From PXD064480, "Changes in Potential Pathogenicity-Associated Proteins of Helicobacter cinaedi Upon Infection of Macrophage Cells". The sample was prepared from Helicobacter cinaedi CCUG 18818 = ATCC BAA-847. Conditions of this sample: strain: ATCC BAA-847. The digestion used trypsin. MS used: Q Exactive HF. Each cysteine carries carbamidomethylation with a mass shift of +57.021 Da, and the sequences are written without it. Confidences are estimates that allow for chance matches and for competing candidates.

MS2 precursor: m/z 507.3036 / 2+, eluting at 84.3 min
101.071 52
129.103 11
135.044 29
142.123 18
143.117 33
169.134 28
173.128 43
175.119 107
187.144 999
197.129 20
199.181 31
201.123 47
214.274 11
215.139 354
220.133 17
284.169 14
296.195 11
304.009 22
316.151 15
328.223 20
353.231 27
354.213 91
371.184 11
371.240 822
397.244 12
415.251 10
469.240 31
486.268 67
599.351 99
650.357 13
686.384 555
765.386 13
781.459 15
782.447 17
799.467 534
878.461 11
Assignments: {"internal IS-CO": 173.128, "y1+": 175.119, "a2+": 187.144, "b2-H2O+": 197.129, "internal IS": 201.123, "b2+": 215.139, "internal SID": 316.151, "b3+": 328.223, "y3-H2O+": 353.231, "y3-NH3+": 354.213, "y3+": 371.240, "b4-H2O+": 397.244, "b4+": 415.251, "y4-NH3+": 469.240, "y4+": 486.268, "y5+": 599.351, "y6+": 686.384, "y7-H2O+": 781.459, "y7-NH3+": 782.447, "y7+": 799.467}
ID: TLISIDPVR
Confidence: near certain
PTMs: none | Elemental formula: C45H80N12O14 | Calculated monoisotopic mass: 1012.5917 Da | Error: +0.9 ppm | Matched intensity: 92% | Backbone bonds with an ion: 6 of 8 | Protein match: Biotin sulfoxide reductase (bisC, A0AAI8MPH3) | Location: 262-270 | Protein's organism: Helicobacter cinaedi | Measured neutral mass: 1012.593 Da | Order not shown by the fragments: T1-L2, P7-V8